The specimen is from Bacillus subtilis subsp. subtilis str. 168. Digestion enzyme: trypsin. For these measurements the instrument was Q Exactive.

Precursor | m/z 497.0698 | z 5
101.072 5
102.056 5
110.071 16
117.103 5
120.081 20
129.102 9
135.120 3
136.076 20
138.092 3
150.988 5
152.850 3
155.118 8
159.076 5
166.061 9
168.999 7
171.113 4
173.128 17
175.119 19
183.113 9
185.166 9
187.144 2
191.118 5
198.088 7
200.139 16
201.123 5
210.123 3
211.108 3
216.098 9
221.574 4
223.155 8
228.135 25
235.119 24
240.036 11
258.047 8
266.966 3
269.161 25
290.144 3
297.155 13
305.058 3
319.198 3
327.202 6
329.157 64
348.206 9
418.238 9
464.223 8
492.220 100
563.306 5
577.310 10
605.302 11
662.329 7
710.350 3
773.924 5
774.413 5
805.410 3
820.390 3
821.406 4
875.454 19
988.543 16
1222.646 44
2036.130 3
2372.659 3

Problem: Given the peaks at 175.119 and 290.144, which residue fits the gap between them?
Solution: Difference 115.025, in line with aspartate (D) (residue mass 115.027).

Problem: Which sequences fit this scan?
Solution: RGDYLGGTVQVIPHITNELKDR (near certain)

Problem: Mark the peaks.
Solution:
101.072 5 immonium Q
102.056 5 immonium E
110.071 16 immonium H
117.103 5 unassigned
120.081 20 unassigned
129.102 9 unassigned
135.120 3 unassigned
136.076 20 immonium Y
138.092 3 unassigned
150.988 5 unassigned
152.850 3 unassigned
155.118 8 unassigned
159.076 5 int. GT
166.061 9 unassigned
168.999 7 unassigned
171.113 4 int. LG
173.128 17 int. TV-CO
175.119 19 y1
183.113 9 int. TV-H2O
185.166 9 unassigned
187.144 2 unassigned
191.118 5 unassigned
198.088 7 int. TN-H2O
200.139 16 int. VQ-CO
201.123 5 int. TV
210.123 3 unassigned
211.108 3 unassigned
216.098 9 int. TN
221.574 4 unassigned
223.155 8 unassigned
228.135 25 int. VQ
235.119 24 int. PH
240.036 11 unassigned
258.047 8 unassigned
266.966 3 unassigned
269.161 25 unassigned
290.144 3 y2
297.155 13 unassigned
305.058 3 unassigned
319.198 3 unassigned
327.202 6 int. VQV
329.157 64 b3
348.206 9 int. IPH
418.238 9 y3
464.223 8 a4
492.220 100 b4
563.306 5 y9++
577.310 10 a5
605.302 11 b5
662.329 7 b6
710.350 3 unassigned
773.924 5 unassigned
774.413 5 y6
805.410 3 unassigned
820.390 3 b8
821.406 4 unassigned
875.454 19 y7
988.543 16 y8
1222.646 44 y10
2036.130 3 unassigned
2372.659 3 unassigned

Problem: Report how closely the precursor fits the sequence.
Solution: Using the theoretical m/z of 497.0700, one obtains an error of -0.4 ppm.